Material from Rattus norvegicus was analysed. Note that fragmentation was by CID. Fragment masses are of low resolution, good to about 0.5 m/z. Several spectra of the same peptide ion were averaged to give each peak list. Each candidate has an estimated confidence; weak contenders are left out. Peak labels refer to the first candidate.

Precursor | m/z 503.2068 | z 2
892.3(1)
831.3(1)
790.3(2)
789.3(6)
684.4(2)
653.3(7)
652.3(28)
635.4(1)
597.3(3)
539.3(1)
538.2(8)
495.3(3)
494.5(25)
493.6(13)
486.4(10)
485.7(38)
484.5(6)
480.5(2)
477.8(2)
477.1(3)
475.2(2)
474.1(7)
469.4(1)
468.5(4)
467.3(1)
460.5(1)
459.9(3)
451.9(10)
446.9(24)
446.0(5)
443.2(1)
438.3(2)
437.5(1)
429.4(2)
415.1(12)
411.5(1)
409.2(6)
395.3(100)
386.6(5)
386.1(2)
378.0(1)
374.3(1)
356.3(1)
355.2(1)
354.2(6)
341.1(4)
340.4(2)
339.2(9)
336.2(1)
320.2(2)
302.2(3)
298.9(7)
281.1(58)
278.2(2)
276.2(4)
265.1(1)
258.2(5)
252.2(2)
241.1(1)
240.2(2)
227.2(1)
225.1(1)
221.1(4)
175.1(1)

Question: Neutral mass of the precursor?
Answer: Applying (m/z − 1.00728) × 2 yields 1004.399 Da.

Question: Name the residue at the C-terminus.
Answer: Arginine, R.

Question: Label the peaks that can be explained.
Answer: 395.3 -> y6^2+ | 652.3 -> y5 | 494.5 -> p-H2O^2+ | 446.9 -> y7^2+ | 538.2 -> y4 | 653.3 -> y5 13C | 789.3 -> y6 | 354.2 -> b3 | 409.2 -> y3 | 597.3 -> b5 | 278.2 -> y2 | 790.3 -> y6 13C | 355.2 -> b3 13C | 539.3 -> y4 13C

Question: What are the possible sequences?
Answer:
#1 LCHNEMCR	confident, 99%